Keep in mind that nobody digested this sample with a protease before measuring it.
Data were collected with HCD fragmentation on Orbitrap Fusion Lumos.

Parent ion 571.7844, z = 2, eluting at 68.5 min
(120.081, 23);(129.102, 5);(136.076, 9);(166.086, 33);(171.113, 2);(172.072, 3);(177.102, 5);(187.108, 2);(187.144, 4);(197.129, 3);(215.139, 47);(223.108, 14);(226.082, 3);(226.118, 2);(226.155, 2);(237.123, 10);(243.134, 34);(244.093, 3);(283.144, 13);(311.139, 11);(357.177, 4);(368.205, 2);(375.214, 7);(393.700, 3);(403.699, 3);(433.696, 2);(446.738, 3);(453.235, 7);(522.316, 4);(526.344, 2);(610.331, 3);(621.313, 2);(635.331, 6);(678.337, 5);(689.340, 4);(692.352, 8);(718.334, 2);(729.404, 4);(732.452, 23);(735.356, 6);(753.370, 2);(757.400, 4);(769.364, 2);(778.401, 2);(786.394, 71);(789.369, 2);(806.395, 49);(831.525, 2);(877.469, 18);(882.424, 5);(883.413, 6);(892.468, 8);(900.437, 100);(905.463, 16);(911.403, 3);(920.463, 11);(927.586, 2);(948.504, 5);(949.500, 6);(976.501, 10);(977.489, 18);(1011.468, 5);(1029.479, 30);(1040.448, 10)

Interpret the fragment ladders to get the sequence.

The precursor is at m/z 571.7844, its charge is 2+, and its neutral mass is 1141.554 Da.

y fragments, read from the C-terminus, starting with one water and one proton (19.018):
y1 166.086: +147.068 = F
y2 223.108: +57.022 = G
y 689.340: +466.232 = an unassigned stretch
y 786.394: +97.054 = P
y 900.437: +114.043 = N
y 1029.479: +129.042 = E
The gap from the last y ion to the whole peptide (MH+) is 113.08, which corresponds to L/I

b ladder as read from the N-terminus, with a proton (1.007) as the base:
b2 243.134: +242.127 = a mass that would fit E + L/I, or K + N
b3 357.177: +114.043 = N
b5 610.331: +253.154 = a mass that would fit P + R
b6 757.400: +147.069 = F
b7 920.463: +163.063 = Y
b8 977.489: +57.026 = G
Step from the final b ion to the whole peptide (MH+ - H2O): 147.06 = F

Across the two ladders, b 610.331 to the complement of y 689.340: 156.10 = R

matched_peptide = LENPRFYGF; calculated_mass = 1141.556 Da. Caveat: nothing in these steps tells L from I.

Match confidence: near certain, 99%
Fragment ions: 166.086 y1, 223.108 y2, 689.340 y5, 786.394 y6, 393.700 y6++, 900.437 y7, 1029.479 y8, 243.134 b2, 357.177 b3, 610.331 b5, 757.400 b6, 920.463 b7, 977.489 b8, 769.364 y6-NH3, 883.413 y7-NH3, 1011.468 y8-H2O, 215.139 a2, 729.404 a6, 892.468 a7, 226.082 internal-EN-H2O, 244.093 internal-EN, 283.144 internal-FY-CO, 311.139 internal-FY, 368.205 internal-NPR, 621.313 internal-PRFYG, 120.081 imm(F), 136.076 imm(Y)